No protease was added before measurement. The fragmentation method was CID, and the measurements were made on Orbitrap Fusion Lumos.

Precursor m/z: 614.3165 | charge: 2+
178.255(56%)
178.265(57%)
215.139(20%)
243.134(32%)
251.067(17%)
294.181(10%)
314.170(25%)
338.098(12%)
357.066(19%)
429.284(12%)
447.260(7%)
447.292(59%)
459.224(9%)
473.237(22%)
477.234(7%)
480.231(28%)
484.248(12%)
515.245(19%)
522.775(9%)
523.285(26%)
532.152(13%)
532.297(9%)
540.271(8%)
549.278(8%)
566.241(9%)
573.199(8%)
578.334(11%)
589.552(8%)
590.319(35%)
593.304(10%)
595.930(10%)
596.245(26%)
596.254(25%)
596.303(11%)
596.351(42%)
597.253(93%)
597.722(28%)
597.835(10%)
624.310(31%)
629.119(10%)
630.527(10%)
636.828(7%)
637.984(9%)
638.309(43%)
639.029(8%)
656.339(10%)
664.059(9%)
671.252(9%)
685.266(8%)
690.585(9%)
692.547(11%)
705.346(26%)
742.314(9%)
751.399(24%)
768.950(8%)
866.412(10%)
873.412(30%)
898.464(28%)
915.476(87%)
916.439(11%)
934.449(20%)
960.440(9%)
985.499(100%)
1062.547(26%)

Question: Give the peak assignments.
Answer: 294.181: y2, 523.285: y4, 638.309: y5, 751.399: y6, 898.464: y7, 985.499: y8, 243.134: b2, 477.234: b4, 590.319: b5, 705.346: b6, 934.449: b8, 1062.547: b9, 484.248: y8-H2O(2+), 459.224: b4-H2O, 916.439: b8-H2O, 522.775: b9-H2O(2+), 215.139: a2, 473.237: internal DTQK

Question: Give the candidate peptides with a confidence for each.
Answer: LESFIDTQKF - very high

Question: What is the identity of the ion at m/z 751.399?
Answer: m/z 751.399, ion y6, the last 6 residues (IDTQKF), charge 1+.